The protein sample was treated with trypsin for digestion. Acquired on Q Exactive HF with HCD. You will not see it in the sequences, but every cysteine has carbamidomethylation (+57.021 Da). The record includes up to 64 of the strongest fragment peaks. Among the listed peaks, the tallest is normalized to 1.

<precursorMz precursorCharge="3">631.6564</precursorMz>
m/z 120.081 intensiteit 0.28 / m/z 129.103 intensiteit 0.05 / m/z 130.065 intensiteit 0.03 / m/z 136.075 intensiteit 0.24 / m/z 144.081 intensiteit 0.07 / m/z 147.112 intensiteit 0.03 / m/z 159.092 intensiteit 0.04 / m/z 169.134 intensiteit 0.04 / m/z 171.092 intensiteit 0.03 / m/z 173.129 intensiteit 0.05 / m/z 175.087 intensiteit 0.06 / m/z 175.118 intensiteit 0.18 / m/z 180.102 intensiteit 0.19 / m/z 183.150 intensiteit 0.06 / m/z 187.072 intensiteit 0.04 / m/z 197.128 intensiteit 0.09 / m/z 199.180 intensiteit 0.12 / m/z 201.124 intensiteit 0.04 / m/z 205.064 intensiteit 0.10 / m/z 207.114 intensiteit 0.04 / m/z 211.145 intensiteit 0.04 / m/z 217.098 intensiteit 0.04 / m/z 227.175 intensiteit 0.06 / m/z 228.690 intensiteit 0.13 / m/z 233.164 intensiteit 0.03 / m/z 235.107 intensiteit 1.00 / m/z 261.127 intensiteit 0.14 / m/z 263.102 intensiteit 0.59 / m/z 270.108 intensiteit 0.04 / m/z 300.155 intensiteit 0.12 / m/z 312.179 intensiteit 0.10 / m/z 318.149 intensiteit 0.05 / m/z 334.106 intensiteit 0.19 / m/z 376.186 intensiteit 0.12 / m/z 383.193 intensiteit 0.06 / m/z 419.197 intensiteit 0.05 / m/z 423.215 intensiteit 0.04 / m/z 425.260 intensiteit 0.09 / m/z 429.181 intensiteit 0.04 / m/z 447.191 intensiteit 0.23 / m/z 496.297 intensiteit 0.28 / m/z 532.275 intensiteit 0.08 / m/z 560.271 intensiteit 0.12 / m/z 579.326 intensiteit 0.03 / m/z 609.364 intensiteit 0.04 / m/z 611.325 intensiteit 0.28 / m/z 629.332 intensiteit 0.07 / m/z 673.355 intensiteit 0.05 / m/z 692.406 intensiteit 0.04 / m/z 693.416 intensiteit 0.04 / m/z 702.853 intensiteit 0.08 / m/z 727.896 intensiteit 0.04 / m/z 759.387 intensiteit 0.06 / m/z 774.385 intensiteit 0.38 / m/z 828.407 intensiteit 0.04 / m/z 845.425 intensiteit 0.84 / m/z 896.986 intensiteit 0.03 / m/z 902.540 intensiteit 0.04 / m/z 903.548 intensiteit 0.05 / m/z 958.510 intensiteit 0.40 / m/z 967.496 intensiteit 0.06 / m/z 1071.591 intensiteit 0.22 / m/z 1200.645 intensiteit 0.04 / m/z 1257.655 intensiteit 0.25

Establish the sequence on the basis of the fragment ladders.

Precursor neutral mass is 1891.947 Da (m/z 631.6564, charge state 3+).

For the y series, read from the C-terminus and start from water plus a proton (19.018):
y1 175.118: +156.100 = R
y2 312.179: +137.061 = H
y3 425.260: +113.081 = L/I
y4 496.297: +71.037 = A
y5 611.325: +115.028 = D
y6 774.385: +163.060 = Y
y7 845.425: +71.040 = A
y8 958.510: +113.085 = L/I
y9 1071.591: +113.081 = L/I
y10 1200.645: +129.054 = E
y11 1257.655: +57.010 = G
From: last y ion; to: whole peptide (MH+); difference: 635.30 = an unread stretch

Here is the b series, read from the N-terminus and starting from a proton (1.007):
b2 263.102: +262.095 = a gap, perhaps D + F, or M + M
b3 376.186: +113.084 = L/I

From b 376.186, y 1257.655 and the neutral mass: 260.12 = a gap, perhaps L/I + M(+15.99), or P + Y

Combined: {262.095}L{260.12}GELLAYDALHR. These steps give only the mass of each gap. L = Leu or Ile.

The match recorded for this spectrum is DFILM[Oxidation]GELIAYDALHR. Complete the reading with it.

262.095 = DF (calculated 262.095)
260.12 = LM[Oxidation] (calculated 260.119)
Its calculated mass is 1891.950 Da, and the precursor gives 1891.947.

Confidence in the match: confident
Matched peaks: 235.107 = a(2); 845.425 = y(7); 263.102 = b(2); 958.510 = y(8); 774.385 = y(6); 611.325 = y(5); 496.297 = y(4); 120.081 = imm(F); 1257.655 = y(11); 136.075 = imm(Y); 447.191 = int(LM[Oxidation]GE); 1071.591 = y(9); 334.106 = int(M[Oxidation]GE); 175.118 = y(1); 261.127 = int(LM[Oxidation]); 376.186 = b(3); 199.180 = int(IL-CO); 300.155 = int(GEL); 205.064 = int(M[Oxidation]G); 312.179 = y(2); 425.260 = y(3); 702.853 = y(12)^2; 629.332 = y(11)^2; 227.175 = int(IL); 759.387 = y(13)^2; 318.149 = int(LM[Oxidation]G); 187.072 = int(GE); 423.215 = y(7)^2; 1200.645 = y(10)